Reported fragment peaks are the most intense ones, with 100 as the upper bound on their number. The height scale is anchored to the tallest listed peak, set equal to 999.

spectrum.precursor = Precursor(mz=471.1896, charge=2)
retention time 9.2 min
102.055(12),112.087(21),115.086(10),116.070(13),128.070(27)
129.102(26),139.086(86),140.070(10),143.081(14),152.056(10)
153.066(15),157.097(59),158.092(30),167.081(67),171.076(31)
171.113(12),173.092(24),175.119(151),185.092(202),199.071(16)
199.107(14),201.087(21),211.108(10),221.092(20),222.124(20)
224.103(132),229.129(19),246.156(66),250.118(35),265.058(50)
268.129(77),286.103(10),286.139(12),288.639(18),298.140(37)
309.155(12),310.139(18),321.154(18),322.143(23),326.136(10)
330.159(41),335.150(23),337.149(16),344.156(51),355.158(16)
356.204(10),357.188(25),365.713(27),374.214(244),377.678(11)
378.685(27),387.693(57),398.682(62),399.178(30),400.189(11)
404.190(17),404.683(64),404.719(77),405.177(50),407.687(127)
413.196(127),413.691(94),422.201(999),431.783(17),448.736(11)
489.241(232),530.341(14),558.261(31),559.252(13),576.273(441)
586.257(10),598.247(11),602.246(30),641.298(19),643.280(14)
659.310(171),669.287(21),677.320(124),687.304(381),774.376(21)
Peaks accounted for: 112.087 imm R-NH3; 158.092 y1-NH3; 167.081 b2-H3PO4; 171.113 PT-CO internal; 175.119 y1; 199.107 PT internal; 229.129 y2-NH3; 246.156 y2; 265.058 b2; 268.129 b3-H3PO4; 286.139 PTS internal; 288.639 y5++; 330.159 y6-H2O++; 355.158 b4-H3PO4; 356.204 y3-H2O; 357.188 y3-NH3; 374.214 y3; 378.685 y7-H2O++; 387.693 y7++; 422.201 precursor-H3PO4++; 489.241 y4; 558.261 y5-H2O; 559.252 y5-NH3; 576.273 y5; 598.247 b6-H3PO4; 659.310 y6-H2O; 669.287 b7-H3PO4; 677.320 y6; 774.376 y7
Sequence: S[+79.9663]PTSDQAR - 99%
Modifications: phosphorylation on S1
Formula: C33H57N12O18P
Calculated mass: 940.3651 Da
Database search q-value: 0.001

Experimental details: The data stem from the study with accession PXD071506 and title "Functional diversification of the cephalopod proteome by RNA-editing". Species in the dataset: Homo sapiens and Doryteuthis pealeii. Proteins were subjected to digestion with trypsin. Setup: Orbitrap Exploris 480, HCD.